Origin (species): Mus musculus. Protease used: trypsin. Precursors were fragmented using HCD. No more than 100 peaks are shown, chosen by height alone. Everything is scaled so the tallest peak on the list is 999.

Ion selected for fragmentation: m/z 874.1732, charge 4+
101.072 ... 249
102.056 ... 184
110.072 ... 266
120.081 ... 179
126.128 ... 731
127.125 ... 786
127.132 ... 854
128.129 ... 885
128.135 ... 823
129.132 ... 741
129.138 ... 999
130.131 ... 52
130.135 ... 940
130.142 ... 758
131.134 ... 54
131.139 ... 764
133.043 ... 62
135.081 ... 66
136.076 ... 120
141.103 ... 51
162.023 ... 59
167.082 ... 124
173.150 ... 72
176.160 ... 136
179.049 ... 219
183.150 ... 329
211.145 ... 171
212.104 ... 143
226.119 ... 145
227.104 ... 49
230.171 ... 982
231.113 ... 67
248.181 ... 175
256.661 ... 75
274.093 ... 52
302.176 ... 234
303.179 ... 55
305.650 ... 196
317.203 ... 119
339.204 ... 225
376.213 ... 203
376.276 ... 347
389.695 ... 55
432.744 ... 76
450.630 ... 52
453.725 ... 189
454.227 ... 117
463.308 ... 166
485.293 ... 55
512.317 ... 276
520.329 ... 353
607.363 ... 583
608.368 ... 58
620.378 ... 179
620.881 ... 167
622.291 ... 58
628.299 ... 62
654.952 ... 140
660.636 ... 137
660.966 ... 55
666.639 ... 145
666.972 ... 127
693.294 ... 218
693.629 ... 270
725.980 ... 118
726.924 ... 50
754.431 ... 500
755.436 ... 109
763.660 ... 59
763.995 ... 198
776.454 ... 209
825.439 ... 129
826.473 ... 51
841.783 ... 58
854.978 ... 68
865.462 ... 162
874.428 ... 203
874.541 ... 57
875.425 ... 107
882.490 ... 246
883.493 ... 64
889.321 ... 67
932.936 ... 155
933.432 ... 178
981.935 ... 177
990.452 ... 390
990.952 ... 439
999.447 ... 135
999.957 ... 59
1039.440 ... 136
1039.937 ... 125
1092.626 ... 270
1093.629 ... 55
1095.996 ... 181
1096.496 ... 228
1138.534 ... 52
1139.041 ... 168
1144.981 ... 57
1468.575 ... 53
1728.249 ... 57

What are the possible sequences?
(tmt)-GRS(ph)PAQPADREEEDDDPNLPIQFSGSK(tmt)
Match confidence: confident
Not ruled out: n/a

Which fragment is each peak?
101.072 immonium Q, 102.056 immonium E, 120.081 immonium F, 126.128 tag reporter, 127.125 tag reporter, 127.132 tag reporter, 128.129 tag reporter, 128.135 tag reporter, 129.132 tag reporter, 129.138 tag reporter, 130.131 tag reporter, 130.135 tag reporter, 130.142 tag reporter, 131.134 tag reporter, 131.139 tag reporter, 183.150 int LP-CO, 211.145 int LP, 212.104 int PN, 226.119 int QP, 230.171 cleaved tag, 256.661 b3-H3PO4++, 305.650 b3++, 339.204 int PIQ, 376.276 y1, 389.695 b5++, 432.744 y6-H2O++, 453.725 b6++, 454.227 b6++ isotope, 463.308 y2, 512.317 b3-H3PO4, 520.329 y3, 607.363 y4, 608.368 y4 isotope, 654.952 b15+++, 693.294 b16+++, 693.629 b16+++ isotope, 754.431 y5, 755.436 y5 isotope, 763.660 b18+++, 865.462 y6-NH3, 882.490 y6, 883.493 y6 isotope, 932.936 b15-H3PO4++, 933.432 b15-H3PO4++ isotope, 990.452 b16-H3PO4++, 990.952 b16-H3PO4++ isotope, 1039.440 b16++, 1039.937 b16++ isotope, 1092.626 y8, 1093.629 y8 isotope, 1095.996 b18-H3PO4++, 1096.496 b18-H3PO4++ isotope, 1144.981 b18++

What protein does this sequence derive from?
Ubiquinol-cytochrome c reductase complex assembly factor 4 (Uqcc4, Q6RUT7), residues 32 to 58.